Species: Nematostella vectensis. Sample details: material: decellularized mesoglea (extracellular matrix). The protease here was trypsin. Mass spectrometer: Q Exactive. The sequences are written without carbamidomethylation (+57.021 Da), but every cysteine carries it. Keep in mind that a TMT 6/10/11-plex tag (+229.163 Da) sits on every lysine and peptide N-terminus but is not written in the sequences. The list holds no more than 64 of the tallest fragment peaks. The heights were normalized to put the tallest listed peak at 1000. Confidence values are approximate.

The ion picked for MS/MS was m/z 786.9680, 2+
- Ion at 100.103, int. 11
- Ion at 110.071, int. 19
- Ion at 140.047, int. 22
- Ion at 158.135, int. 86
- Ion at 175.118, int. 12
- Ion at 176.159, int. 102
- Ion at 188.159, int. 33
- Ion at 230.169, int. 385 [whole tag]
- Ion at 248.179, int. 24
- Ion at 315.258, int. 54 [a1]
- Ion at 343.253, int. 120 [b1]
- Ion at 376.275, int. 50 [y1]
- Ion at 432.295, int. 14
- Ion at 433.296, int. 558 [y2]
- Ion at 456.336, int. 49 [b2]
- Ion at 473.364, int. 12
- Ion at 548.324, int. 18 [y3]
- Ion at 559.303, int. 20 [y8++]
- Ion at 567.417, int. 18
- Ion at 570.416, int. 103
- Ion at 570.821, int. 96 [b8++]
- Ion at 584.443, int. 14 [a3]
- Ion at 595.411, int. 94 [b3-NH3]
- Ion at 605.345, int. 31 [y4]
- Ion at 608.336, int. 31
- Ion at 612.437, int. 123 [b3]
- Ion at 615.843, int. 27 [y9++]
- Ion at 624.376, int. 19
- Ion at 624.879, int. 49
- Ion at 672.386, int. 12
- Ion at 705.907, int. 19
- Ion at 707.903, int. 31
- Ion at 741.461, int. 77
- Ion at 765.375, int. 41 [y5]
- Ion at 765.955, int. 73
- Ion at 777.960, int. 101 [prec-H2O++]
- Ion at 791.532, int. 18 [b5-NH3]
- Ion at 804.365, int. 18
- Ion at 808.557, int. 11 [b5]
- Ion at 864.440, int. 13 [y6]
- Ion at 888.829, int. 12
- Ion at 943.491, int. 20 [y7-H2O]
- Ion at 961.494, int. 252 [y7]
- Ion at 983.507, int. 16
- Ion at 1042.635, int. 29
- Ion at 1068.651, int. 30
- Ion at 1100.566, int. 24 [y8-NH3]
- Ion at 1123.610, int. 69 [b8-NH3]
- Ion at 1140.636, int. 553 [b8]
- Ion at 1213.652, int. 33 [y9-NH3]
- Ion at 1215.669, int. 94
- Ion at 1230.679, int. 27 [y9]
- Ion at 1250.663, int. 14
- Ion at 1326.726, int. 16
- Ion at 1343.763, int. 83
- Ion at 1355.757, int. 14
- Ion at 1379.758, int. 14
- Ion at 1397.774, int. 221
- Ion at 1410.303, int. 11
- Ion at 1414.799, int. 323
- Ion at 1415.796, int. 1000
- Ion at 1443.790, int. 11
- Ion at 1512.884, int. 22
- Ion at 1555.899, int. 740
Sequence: ILRPVCGDGK
Certainty: 99%
Elemental formula: C63[13C]8H123N17[15N]2O18S | Calculated mass: 1571.9223 Da | Precursor mass error: -0.6 ppm | Intensity explained: 45% | Cleavages seen: 9 of 9 | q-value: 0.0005 | Taxon: Nematostella vectensis | Measured neutral mass: 1571.921 Da